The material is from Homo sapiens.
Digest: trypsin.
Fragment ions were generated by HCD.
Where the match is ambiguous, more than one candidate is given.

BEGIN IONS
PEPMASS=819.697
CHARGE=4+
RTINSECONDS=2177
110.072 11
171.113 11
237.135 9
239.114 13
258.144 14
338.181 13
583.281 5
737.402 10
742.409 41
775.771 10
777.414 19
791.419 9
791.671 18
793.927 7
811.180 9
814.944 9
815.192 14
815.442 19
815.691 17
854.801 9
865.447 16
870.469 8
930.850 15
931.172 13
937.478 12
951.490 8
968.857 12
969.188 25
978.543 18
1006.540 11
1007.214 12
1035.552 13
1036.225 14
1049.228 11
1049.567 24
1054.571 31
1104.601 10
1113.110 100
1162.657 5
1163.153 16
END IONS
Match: IGSLDNITHVPGGGNKKIETHKLTFRENAK at M+1
Certainty: very likely, 90%
Could also be: none in contention
Chemical formula: C143H236N44O44; Theoretical neutral mass: 3273.7582 Da; Intensity explained: 73%; Backbone bonds with an ion: 11 of 29; Protein match: Microtubule-associated protein tau (MAPT, P10636); Location: 671-700; Organism: Homo sapiens; Residues whose order the peaks leave open: D5-I7, T8-H9, P11-K17, E19-K22, T24-K30
Fragment assignments: 865.45 (y7), 978.54 (y8), 737.40 (y12++), 793.93 (y13++), 1113.11 (y20++), 742.41 (y20+++), 1162.66 (y21++), 854.80 (y23+++), 968.86 (y26+++), 1006.54 (y27+++), 1035.55 (y28+++), 1054.57 (y29+++), 171.11 (b2), 258.14 (b3), 951.49 (b9), 1104.60 (y20-NH3++), 583.28 (b6-NH3), 814.94 (precursor-H2O++++), 815.19 (precursor-NH3++++), 237.14 (internal HV), 239.11 (internal TH), 338.18 (internal THV), 110.07 (H immonium), 815.44 (precursor-NH3++++ iso1), 815.69 (precursor-NH3++++ iso2), 969.19 (y26+++ iso1), 1163.15 (y21++ iso1)